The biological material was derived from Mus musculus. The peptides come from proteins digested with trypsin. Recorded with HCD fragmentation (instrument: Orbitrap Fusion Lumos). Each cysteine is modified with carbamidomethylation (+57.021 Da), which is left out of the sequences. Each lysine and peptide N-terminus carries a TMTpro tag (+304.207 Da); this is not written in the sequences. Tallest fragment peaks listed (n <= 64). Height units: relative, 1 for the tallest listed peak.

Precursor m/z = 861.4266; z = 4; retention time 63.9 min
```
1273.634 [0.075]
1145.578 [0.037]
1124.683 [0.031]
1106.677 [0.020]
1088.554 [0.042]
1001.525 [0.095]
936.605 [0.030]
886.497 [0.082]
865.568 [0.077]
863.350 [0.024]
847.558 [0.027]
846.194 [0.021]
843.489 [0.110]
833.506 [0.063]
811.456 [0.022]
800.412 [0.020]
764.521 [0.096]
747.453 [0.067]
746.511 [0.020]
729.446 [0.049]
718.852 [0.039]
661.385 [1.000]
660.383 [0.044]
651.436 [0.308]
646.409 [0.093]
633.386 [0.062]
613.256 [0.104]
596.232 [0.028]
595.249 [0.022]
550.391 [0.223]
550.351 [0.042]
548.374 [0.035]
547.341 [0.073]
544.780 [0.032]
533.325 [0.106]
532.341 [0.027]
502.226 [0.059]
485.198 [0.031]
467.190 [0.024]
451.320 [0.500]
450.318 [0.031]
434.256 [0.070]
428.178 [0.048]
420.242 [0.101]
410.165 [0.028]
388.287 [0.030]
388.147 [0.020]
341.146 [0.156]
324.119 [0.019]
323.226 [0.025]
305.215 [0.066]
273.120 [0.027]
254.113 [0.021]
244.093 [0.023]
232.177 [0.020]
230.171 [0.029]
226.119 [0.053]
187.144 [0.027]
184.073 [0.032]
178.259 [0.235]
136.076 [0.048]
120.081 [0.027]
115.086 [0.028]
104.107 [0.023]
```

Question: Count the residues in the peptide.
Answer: Length: 26 residues.

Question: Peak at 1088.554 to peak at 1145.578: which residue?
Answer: It works out to 57.024, which fits glycine (G) (residue mass 57.021).

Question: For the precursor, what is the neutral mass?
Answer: 3441.677 Da, calculated as (m/z − 1.00728) × 4.

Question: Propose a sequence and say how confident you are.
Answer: {"DLQPQDSGQYSCSFGDQTTSATLTVK": "99%"}

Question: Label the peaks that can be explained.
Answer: {"451.320": "y_1", "550.391": "y_2", "651.436": "y_3", "764.521": "y_4", "865.568": "y_5", "936.605": "y_6", "1124.683": "y_8", "420.242": "b_1", "533.325": "b_2", "661.385": "b_3", "886.497": "b_5", "1001.525": "b_6", "1088.554": "b_7", "1145.578": "b_8", "1273.634": "b_9", "746.511": "y_4-H2O", "847.558": "y_5-H2O", "1106.677": "y_8-H2O", "633.386": "a_3", "226.119": "QP internal", "244.093": "QD internal", "273.120": "SGQ internal", "341.146": "PQD internal", "388.147": "QDSG internal", "428.178": "PQDS internal", "485.198": "PQDSG internal", "613.256": "PQDSGQ internal", "120.081": "Imm-F", "136.076": "Imm-Y", "305.215": "intact tag"}

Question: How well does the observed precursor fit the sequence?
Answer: -2.4 ppm, based on a calculated m/z of 861.4287.

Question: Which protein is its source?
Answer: Obscurin (Obscn, A2AAJ9), residues 3677 to 3702.

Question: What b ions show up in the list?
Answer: b1, b2, b3, b5, b6, b7, b8 and b9.